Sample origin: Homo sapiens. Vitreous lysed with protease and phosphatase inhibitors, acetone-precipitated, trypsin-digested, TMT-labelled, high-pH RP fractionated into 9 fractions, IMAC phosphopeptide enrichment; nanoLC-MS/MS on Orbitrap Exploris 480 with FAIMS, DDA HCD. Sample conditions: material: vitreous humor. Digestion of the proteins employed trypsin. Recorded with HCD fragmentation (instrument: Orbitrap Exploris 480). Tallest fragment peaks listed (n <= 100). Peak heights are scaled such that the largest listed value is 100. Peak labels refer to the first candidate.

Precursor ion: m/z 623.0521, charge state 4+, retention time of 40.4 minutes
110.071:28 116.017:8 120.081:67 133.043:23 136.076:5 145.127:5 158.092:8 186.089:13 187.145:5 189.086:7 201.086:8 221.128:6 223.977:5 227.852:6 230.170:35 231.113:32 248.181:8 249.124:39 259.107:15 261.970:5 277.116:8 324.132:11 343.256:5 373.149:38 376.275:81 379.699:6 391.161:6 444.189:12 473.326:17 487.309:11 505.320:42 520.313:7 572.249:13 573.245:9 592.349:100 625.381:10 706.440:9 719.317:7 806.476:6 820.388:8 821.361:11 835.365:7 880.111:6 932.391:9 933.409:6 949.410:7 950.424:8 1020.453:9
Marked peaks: 110.071 (immonium H) | 120.081 (immonium F) | 133.043 (immonium C(cam)) | 201.086 (internal AE) | 230.170 (whole tag) | 249.124 (a(2)) | 259.107 (b(2)-H2O) | 277.116 (b(2)) | 324.132 (internal HAD) | 373.149 (b(3)-H2O) | 376.275 (y(1)) | 391.161 (b(3)) | 444.189 (b(4)-H2O) | 487.309 (y(2)-H2O) | 505.320 (y(2)) | 592.349 (y(3)) | 806.476 (y(5)) | 821.361 (b(7)-H2O) | 949.410 (b(16)++)
Best match: EFNAETFTFHADIC[Carbamidomethyl]TLSEK[TMT6plex]
Confidence: strong
Precursor mass error: +0.4 ppm | Matched intensity: 69% | Protein's organism: Homo sapiens